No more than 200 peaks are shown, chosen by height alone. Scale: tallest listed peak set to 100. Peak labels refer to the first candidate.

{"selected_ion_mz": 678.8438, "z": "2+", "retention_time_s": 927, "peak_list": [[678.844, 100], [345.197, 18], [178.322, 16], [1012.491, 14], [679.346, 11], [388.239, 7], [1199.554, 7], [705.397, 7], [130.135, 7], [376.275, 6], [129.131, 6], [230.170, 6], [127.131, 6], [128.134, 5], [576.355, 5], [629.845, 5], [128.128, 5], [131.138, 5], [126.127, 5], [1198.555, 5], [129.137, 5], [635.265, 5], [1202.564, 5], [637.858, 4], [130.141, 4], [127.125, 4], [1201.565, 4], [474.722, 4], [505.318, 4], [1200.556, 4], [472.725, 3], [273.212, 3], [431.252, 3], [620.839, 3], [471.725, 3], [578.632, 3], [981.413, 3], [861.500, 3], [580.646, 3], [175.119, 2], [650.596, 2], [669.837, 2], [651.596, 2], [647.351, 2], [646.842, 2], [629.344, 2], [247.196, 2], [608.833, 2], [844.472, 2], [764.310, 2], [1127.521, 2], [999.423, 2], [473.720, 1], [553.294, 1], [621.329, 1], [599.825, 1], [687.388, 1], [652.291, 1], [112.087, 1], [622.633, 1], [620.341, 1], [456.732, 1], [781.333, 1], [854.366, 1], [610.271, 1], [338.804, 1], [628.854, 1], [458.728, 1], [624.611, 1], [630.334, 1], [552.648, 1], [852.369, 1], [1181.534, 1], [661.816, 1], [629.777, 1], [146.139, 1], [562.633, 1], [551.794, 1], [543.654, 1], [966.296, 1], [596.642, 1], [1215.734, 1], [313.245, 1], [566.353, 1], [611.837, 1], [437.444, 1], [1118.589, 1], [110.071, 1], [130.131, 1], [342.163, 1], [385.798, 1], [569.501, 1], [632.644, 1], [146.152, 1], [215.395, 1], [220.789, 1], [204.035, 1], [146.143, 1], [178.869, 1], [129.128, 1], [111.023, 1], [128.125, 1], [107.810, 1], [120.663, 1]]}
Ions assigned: 376.275 is y1 | 505.318 is y2 | 576.355 is y3 | 705.397 is y4 | 861.500 is y5 | 431.252 is y5^2 | 1012.491 is y6 | 345.197 is b1 | 652.291 is b3 | 781.333 is b4 | 852.369 is b5 | 981.413 is b6 | 687.388 is y4-H2O | 844.472 is y5-NH3 | 635.265 is b3-NH3 | 764.310 is b4-NH3 | 669.837 is precursor-H2O^2 | 678.844 is precursor^2 | 112.087 is Imm-R-NH3 | 230.170 is whole tag | 126.127 is reporter | 127.125 is reporter | 127.131 is reporter | 128.125 is reporter | 128.128 is reporter | 128.134 is reporter | 129.128 is reporter | 129.131 is reporter | 129.137 is reporter | 130.131 is reporter | 130.135 is reporter | 130.141 is reporter | 131.138 is reporter | 679.346 is precursor^2 isotope
Candidate: (+229.16)-DC(+47.98)REAEK(+229.16)
Conf.: 0.90
Runners-up: none in contention
Calculated mass: 1355.6757 Da | Species: Mus musculus | Neutral mass: 1355.673 Da | Residues the ladder does not order: none

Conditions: The sample analysed here came from Mus musculus. Sample conditions: strain: C57BL/6J; material: quadriceps muscle; extract: TiO2 phosphopeptide enrichment (acetyl-lysine flow-through); sex: female; mixed groups: young, aged, aged + Corylin, pooled reference. Proteins were proteolysed with trypsin. Analysis was carried out on Orbitrap Fusion Lumos.